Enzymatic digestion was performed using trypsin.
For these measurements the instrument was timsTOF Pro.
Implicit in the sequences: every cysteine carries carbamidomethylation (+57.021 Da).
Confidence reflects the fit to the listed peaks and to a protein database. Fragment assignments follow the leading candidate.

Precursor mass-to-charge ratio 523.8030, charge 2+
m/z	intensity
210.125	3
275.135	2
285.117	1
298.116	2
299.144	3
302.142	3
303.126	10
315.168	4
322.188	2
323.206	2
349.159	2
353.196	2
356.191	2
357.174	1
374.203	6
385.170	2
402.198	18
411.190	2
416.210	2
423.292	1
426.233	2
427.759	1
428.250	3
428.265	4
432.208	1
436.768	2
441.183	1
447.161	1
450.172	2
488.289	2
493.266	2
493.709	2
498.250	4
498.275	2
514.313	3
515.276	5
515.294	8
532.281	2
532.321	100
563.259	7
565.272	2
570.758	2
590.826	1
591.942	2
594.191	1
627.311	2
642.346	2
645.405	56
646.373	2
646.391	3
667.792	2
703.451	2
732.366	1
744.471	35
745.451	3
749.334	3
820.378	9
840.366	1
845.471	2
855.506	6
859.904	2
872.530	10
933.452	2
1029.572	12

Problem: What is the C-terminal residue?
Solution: The residue is arginine (R).

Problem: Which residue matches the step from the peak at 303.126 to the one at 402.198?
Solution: With a residue mass of 99.068, valine (V) matches the gap of 99.072.

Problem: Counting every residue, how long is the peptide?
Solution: A total of 9 residues.

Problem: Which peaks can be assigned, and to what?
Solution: 322.188 y2 +FR; 532.321 y4 +PL; 645.405 y5 +I; 323.206 y5^2+; 744.471 y6 +V; 872.530 y7 +Q; 436.768 y7^2+; 303.126 b3 +SSQ; 402.198 b4 +V; 515.276 b5 +I; 514.313 y4-H2O; 855.506 y7-NH3; 428.250 y7-NH3^2+; 285.117 b3-H2O; 385.170 b4-NH3; 498.250 b5-NH3; 275.135 a3; 374.203 a4; 423.292 internal VIPL

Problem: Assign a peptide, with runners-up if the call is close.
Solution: SSQVIPLFR - firm

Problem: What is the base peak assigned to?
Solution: That's y4 at m/z 532.321, in other words the last 4 residues (PLFR), charge 1+.

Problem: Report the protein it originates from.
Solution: Vacuolar protein sorting-associated protein 3 (VPS3, P23643), residues 303 to 311.

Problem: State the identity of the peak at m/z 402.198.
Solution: At m/z 402.198 the ion is b4, which denotes the first 4 residues (SSQV), charge 1+.